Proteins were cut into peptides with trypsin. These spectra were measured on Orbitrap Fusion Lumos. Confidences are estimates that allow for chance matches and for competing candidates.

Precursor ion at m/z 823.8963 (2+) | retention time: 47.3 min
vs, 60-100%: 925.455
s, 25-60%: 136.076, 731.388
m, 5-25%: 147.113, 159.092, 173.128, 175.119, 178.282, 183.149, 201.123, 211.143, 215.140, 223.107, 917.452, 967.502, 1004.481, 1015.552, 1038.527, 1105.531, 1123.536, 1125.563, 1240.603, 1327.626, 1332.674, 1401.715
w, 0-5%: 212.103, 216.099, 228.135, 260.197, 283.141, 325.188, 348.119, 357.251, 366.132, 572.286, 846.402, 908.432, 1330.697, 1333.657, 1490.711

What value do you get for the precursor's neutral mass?
1645.778 Da, i.e. (m/z − 1.00728) × 2.

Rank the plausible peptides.
GVYSDSIPNAASFYR
Chance of being right: 99%

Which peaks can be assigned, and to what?
imm Y: 136.076
int SI-CO: 173.128
y1: 175.119
int IP-CO: 183.149
int SI: 201.123
int IP: 211.143
int PN: 212.103
int PNA: 283.141
int IPN: 325.188
int YSD-H2O: 348.119
int YSD: 366.132
y4: 572.286
y8-NH3: 908.432
y8: 925.455
b10: 1004.481
y9: 1038.527
y10: 1125.563
y11: 1240.603
y12: 1327.626
y13: 1490.711

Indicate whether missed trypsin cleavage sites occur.
Zero.

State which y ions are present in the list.
y1, y4, y8, y9, y10, y11, y12 and y13.

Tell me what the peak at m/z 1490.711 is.
The peak at m/z 1490.711 is y13: the last 13 residues (YSDSIPNAASFYR), charge 1+.